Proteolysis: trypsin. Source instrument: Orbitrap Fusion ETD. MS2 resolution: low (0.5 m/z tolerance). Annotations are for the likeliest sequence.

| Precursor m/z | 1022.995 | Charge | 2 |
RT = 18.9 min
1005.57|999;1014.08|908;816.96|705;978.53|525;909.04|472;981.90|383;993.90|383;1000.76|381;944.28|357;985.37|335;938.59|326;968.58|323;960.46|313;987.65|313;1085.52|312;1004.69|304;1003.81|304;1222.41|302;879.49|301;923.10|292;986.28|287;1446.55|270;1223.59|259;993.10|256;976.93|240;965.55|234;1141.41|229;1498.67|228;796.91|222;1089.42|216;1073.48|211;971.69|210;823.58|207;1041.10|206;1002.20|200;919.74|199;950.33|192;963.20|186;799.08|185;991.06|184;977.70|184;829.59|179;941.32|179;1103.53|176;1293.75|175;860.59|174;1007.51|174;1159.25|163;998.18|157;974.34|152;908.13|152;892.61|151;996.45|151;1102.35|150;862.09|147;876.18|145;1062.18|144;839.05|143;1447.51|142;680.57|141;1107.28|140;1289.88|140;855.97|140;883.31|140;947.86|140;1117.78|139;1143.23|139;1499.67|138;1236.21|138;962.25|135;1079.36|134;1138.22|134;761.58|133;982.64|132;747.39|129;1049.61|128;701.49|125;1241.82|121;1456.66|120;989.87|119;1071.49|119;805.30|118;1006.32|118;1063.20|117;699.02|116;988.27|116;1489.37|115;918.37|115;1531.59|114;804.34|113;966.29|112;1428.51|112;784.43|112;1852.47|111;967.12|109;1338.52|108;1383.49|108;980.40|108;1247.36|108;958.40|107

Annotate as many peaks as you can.
y11 = 1085.52; y12 +H = 1222.41; y14 +SH = 1446.55; y16^2+ +GE = 816.96; y19^2+ +LLD = 987.65; b9 = 960.46; b11 +AA = 1102.35; b12 +G = 1159.25; b14 +SH = 1383.49; b15 +D = 1498.67; b8-H2O = 805.30; b12-H2O = 1141.41; precursor-H2O^2+ = 1014.08; y12 13C = 1223.59; y14 13C = 1447.51; b15 13C = 1499.67

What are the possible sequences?
ALLDGESHHAAGSHDTALSR
Confidence in the match: near certain, 99%